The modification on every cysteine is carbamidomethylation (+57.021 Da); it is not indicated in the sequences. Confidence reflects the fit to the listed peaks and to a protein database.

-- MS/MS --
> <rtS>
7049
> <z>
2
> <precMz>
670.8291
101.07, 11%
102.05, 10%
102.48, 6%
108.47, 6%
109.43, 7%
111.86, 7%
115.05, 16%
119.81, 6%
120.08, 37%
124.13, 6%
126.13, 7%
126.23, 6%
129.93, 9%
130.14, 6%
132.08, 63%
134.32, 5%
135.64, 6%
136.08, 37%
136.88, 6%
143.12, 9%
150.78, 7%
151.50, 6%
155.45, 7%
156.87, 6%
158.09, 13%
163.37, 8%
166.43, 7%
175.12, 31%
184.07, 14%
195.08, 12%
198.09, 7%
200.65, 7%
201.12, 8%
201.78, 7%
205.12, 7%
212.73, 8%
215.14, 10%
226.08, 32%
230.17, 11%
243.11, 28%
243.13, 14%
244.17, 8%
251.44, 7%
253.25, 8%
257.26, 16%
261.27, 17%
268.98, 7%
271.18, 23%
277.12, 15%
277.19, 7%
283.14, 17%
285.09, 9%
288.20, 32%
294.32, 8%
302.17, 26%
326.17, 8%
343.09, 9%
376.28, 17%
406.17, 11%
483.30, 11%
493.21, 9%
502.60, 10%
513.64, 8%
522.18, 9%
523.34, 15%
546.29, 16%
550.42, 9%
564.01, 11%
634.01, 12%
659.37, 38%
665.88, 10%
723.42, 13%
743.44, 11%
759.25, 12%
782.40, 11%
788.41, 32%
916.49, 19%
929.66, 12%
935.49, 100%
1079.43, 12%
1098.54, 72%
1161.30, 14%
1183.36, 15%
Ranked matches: {"NQYFEIEEIR": "near certain, 99%"}
Modifications: none
Elemental formula: C60H89N15O20
Theoretical neutral mass: 1339.6408 Da
Mass error: +2.1 ppm
Backbone bonds with an ion: 7 of 9
Assignments: 175.12 y1; 288.20 y2; 546.29 y4; 659.37 y5; 788.41 y6; 935.49 y7; 1098.54 y8; 243.11 b2; 406.17 b3; 158.09 y1-17; 271.18 y2-17; 226.08 b2-17; 215.14 internal EI-28; 243.13 internal EI; 277.12 internal FE; 101.07 immonium Q; 102.05 immonium E; 120.08 immonium F; 136.08 immonium Y

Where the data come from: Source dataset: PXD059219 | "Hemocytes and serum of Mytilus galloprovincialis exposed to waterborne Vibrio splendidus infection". The sample was taken from Mytilus galloprovincialis. For digestion, trypsin was used. The instrument in this experiment was LTQ Orbitrap Elite.